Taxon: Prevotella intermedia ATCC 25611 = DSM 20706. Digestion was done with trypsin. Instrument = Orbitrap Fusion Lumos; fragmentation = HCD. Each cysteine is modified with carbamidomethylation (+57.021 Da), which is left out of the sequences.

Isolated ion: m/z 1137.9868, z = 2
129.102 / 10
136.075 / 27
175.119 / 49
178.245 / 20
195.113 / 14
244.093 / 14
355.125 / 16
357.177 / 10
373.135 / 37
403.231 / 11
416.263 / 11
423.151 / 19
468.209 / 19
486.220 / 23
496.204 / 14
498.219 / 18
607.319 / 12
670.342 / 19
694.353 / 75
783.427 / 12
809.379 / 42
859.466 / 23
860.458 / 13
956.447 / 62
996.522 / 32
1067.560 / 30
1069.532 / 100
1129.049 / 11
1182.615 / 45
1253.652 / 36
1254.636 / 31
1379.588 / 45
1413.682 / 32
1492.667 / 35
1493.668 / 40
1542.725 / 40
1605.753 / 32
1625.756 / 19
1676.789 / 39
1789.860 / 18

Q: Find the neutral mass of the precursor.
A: 2273.959 Da, where the mass equals 2 times (m/z − 1.00728).

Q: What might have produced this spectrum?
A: SGYDYM(+15.99)ECAILFDSGFIDR, 0.99

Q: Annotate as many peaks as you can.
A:
- imm Y, 136.08
- y1, 175.12
- y3, 403.23
- b4, 423.15
- y5, 607.32
- y6, 694.35
- y7, 809.38
- y8, 956.45
- y9, 1069.53
- y10, 1182.62
- y11, 1253.65
- y12, 1413.68
- y13, 1542.73
- y14-CH4SO, 1625.76

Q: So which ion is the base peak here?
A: m/z 1069.532 corresponds to y9, i.e. the last 9 residues (LFDSGFIDR), charge 1+.